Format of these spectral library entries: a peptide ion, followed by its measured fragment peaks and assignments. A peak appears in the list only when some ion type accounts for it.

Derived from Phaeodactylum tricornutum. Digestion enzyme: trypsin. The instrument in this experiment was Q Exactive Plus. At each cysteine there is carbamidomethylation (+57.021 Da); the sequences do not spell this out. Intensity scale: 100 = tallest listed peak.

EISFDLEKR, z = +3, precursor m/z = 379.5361
	84.045;23 [E-H2O immonium]
	84.081;10 [K-NH3 immonium]
	86.097;92 [L/I immonium]
	88.040;2 [D immonium]
	102.055;8 [a1]
	112.087;3 [R-NH3 immonium]
	120.081;100 [F immonium]
	158.092;4 [y1-NH3]
	173.128;2 [int. IS-CO]
	175.119;32 [y1]
	201.123;9 [int. IS]
	207.112;90 [int. SF-CO]
	215.139;18 [a2]
	217.099;3 [int. SF-H2O]
	225.123;5 [b2-H2O]
	235.107;15 [int. SF]
	243.133;3 [b2]
	263.103;6 [int. FD]
	273.173;7 [y4++]
	303.213;23 [y2]
	330.687;12 [y5++]
	350.134;9 [int. SFD]
	404.220;17 [y6++]
	432.256;16 [y3]
	545.340;24 [y4]
	643.341;5 [y5-NH3]
	660.366;51 [y5]
Est. probability: 0.99

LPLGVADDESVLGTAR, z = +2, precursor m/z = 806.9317
	129.102;18 [int. GV-CO]
	143.117;4 [int. LG-CO]
	157.096;4 [int. GV]
	158.092;4 [y1-NH3]
	159.076;4 [int. GT]
	171.112;4 [int. LG]
	175.118;20 [y1]
	183.149;71 [a2]
	211.144;70 [b2]
	228.133;6 [int. GVA]
	230.113;6 [int. GTA]
	246.155;5 [y2]
	268.165;36 [int. PLG]
	270.180;5 [int. LGV]
	306.216;4 [b3-H2O]
	324.227;9 [b3]
	353.254;7 [a4]
	367.233;29 [int. PLGV]
	381.248;23 [b4]
	404.224;17 [y4]
	438.271;8 [int. PLGVA]
	452.323;25 [a5]
	480.317;10 [b5]
	517.309;12 [y5]
	551.355;3 [b6]
	553.301;6 [int. PLGVAD]
	616.378;4 [y6]
	703.411;18 [y7]
	741.383;3 [y15-H2O++]
	750.386;28 [y15++]
	832.449;24 [y8]
	947.479;31 [y9]
	1062.504;39 [y10]
	1115.521;3 [y11-H2O]
	1133.542;100 [y11]
	1232.608;18 [y12]
	1289.631;80 [y13]
	1402.713;37 [y14]
	1499.768;4 [y15]
	1500.774;5 [y15 M+1]
Est. probability: 0.99